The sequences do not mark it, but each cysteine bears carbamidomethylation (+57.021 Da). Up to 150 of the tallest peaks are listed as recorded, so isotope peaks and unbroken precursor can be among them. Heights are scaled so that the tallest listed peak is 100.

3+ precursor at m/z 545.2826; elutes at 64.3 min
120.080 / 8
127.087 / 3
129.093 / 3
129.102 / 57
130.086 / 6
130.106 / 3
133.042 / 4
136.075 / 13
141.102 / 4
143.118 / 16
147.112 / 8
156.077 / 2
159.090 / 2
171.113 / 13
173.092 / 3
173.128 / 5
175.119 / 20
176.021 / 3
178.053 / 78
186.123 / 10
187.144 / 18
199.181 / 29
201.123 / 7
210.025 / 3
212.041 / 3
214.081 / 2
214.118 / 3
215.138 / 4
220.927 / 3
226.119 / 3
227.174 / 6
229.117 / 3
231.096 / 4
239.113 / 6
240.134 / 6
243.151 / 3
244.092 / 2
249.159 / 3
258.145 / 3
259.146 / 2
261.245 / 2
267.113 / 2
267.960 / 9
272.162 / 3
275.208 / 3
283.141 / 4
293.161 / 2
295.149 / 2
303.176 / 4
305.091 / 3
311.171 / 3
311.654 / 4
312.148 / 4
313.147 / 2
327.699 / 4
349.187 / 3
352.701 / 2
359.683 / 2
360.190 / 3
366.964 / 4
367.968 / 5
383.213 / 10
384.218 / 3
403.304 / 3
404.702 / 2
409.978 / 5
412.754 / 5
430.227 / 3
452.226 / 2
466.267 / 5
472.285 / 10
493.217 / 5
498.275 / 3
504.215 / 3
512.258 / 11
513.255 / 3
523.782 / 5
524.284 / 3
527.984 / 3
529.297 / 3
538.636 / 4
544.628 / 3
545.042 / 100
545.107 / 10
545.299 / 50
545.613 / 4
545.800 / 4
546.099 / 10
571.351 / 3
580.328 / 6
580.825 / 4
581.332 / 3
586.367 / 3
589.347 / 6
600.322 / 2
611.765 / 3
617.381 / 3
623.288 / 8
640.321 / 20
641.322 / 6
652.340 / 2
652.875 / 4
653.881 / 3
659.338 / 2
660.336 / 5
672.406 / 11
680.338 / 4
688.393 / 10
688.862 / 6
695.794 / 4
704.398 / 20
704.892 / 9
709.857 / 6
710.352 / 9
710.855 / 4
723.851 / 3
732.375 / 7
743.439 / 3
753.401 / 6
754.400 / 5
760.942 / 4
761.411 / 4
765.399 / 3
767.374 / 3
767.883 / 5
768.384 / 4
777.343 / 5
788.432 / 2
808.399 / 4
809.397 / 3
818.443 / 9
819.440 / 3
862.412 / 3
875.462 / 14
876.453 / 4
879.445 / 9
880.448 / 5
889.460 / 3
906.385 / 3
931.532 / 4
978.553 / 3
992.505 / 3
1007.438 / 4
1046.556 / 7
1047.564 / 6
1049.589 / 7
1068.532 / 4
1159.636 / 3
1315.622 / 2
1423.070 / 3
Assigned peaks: y1 (175.119), y3 (303.176), y6 (617.381), y7 (704.398), y7 2+ (352.701), y8 (818.443), y9 (931.532), y9 2+ (466.267), y10 (1046.556), y10 2+ (523.782), y11 (1159.636), y11 2+ (580.328), y12 2+ (660.336), y13 2+ (688.862), y14 2+ (732.375), y15 2+ (767.883), y15 3+ (512.258), b2 (171.113), b3 (258.145), y13-NH3 2+ (680.338), y14-NH3 2+ (723.851), b3-H2O (240.134), a2 (143.118), int. SGC (305.091), imm. C(cam) (133.042), y10 2+ isotope (524.284), y11 2+ isotope (580.825), y11 2+ 2nd isotope (581.332), y15 2+ isotope (768.384), y8 isotope (819.440), y10 isotope (1047.564)
Suggested sequence: VASGCLDINSSVKGAR (very strong)
Mods: only the fixed ones; Elemental formula: C66H116N22O24S; Theoretical neutral mass: 1632.8254 Da; Bonds covered: 12 of 15; Precursor neutral mass: 1632.826 Da

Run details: Species listed for the study: Homo sapiens and Mus musculus. Digestion was done with trypsin. Source instrument: Q Exactive.